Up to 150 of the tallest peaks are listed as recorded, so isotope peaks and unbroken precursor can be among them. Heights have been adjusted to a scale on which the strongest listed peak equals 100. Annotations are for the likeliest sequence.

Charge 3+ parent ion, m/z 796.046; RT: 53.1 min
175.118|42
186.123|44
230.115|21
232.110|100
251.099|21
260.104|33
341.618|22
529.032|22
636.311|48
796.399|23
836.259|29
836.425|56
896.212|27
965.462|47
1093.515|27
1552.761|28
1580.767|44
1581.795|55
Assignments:
  175.118 y1+
  636.311 y6+
  836.425 y8+
  965.462 y9+
  1093.515 y10+
  260.104 b2+
  232.110 a2+
Candidate peptides:
1. C[Carbamidomethyl]VSGTKPITTM[Oxidation]TQESIAAMTSR, 90%
Calculated mass: 2385.1338 Da | Source protein: Uncharacterized protein (NITMOv2_2530, A0A0K2GDC5) | Taxon: Nitrospira moscoviensis | Observed mass: 2385.116 Da | Order not fixed by the main ion series: C1-V2, S3-T12, S15-I16, A17-S21

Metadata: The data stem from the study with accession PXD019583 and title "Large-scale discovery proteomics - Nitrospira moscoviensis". The sample is from Nitrospira moscoviensis. Sample details: run type: fraction series; strain: M-1; genome: NZ_CP011801.1; material: cells; medium: NOB mineral salts medium with nitrite; setting: membrane bioreactor, steady state; extract: soluble protein fraction, high pH reversed-phase fractionated; fraction: high pH fraction 6. Digested with trypsin. Instrument used: Q Exactive.